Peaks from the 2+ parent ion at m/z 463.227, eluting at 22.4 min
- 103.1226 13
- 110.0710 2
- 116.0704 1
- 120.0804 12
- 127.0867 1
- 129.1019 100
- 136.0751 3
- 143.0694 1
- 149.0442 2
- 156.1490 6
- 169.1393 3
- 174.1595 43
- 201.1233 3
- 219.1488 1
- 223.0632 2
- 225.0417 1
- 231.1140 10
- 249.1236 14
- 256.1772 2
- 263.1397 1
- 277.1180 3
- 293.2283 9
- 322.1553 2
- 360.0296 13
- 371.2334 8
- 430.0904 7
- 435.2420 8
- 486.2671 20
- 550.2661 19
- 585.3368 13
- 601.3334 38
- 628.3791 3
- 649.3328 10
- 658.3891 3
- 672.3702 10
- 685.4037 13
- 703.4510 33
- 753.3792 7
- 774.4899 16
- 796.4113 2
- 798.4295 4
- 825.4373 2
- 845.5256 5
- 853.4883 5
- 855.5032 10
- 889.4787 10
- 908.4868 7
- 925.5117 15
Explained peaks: y2 +M[Oxidation]R = 322.1553; y3 +L = 435.2420; y4 +D = 550.2661; y5 +V = 649.3328; y6 +F = 796.4113; b2 +EF = 277.1180; y4-CH4SO = 486.2671; y5-CH4SO = 585.3368; a2 = 249.1236; imm F = 120.0804
Potential peptides:
1. EFVDLM[Oxidation]R 0.90
Molecular formula: C40H64N10O13S
Monoisotopic mass: 924.4375 Da
Bonds covered: 5 of 6
Order taken from the database: M6-R7

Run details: The protease here was trypsin.